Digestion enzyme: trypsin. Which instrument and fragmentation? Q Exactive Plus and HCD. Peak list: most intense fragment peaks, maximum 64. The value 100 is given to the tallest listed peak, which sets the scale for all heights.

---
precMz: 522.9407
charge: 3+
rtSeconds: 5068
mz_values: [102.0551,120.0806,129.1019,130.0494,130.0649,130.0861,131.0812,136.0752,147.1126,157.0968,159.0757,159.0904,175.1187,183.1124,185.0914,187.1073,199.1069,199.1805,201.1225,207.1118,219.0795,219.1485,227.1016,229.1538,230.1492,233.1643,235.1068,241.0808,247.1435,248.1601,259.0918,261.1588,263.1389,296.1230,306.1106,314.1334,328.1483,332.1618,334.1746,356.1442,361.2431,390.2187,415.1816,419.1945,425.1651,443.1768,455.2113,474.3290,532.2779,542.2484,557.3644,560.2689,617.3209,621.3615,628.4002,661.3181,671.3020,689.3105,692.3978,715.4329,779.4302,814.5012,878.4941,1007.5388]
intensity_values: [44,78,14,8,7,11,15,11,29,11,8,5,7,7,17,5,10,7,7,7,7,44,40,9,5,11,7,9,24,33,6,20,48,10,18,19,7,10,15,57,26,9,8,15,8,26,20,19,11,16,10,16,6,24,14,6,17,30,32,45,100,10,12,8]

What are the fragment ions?
147.1126,y1 +K
248.1601,y2 +T
361.2431,y3 +L
474.3290,y4 +I
621.3615,y5 +M[+15.9949]
692.3978,y6 +A
779.4302,y7 +S
390.2187,y7 2+
878.4941,y8 +V
1007.5388,y9 +E
617.3209,y11 2+ +PE
247.1435,b2 +VF
334.1746,b3 +S
560.2689,b5 +PE
689.3105,b6 +E
129.1019,y1-H2O
130.0861,y1-NH3
230.1492,y2-H2O
229.1538,y4-NH3 2+
557.3644,y5-CH4SO
628.4002,y6-CH4SO
715.4329,y7-CH4SO
814.5012,y8-CH4SO
671.3020,b6-H2O
219.1485,a2
532.2779,a5
661.3181,a6
131.0812,int(SA-CO)
157.0968,int(SP-CO)
159.0757,int(SA)
185.0914,int(SP)
187.1073,int(VS)
199.1069,int(PE-CO)
207.1118,int(FS-CO)
219.0795,int(AM[+15.9949])
227.1016,int(PE)
235.1068,int(FS)
241.0808,int(EE-H2O)
259.0918,int(EE)
296.1230,int(SPE-H2O)
306.1106,int(SAM[+15.9949])
314.1334,int(SPE)
332.1618,int(FSP)
356.1442,int(PEE)
419.1945,int(SAM[+15.9949]I)
443.1768,int(SPEE)
455.2113,int(PEEV)
102.0551,immonium E
120.0806,immonium F

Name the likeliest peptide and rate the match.
1. VFSPEEVSAM[+15.9949]ILTK	99%

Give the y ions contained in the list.
y1, y2, y3, y4, y5, y6, y7, y8, y9 and y11.

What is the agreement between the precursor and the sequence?
The m/z calculates to 522.9410, so the error is -0.5 ppm.